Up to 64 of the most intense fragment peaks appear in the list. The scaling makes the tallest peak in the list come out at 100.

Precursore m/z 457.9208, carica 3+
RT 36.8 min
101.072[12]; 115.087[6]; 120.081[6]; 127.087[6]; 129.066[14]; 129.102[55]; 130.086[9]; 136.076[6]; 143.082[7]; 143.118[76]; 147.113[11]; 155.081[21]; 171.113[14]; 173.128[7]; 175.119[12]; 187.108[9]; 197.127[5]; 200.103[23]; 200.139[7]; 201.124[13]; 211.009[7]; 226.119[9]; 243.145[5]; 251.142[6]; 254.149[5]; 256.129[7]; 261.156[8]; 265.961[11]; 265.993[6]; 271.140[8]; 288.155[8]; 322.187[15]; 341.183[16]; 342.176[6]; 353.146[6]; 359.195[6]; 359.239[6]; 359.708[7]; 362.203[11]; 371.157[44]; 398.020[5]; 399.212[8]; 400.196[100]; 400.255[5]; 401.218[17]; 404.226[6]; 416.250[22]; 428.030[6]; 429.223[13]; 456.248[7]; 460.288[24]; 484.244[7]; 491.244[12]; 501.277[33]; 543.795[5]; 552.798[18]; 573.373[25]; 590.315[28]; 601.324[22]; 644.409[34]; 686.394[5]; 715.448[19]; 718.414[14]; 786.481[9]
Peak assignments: y1+ +K = 147.113, y2+ +N = 261.156, y3+ +T = 362.203, y4+ +E = 491.244, y5+ +V = 590.315, y6+ +K = 718.414, y6++ = 359.708, y7++ +I = 416.250, y10++ +GTD = 552.798, y11++ +P = 601.324, y11+++ = 401.218, b2+ +GI = 171.113, y1-H2O+ = 129.102, y1-NH3+ = 130.086, y2-H2O+ = 243.145, y10-H2O++ = 543.795, a2+ = 143.118, PGT internal = 256.129, PGTD internal = 371.157, PGTDI internal = 484.244
ID: GIPGTDIKVETNK 99%
Matched intensity: 41%; Bonds covered: 9 of 12

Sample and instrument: The protease here was trypsin.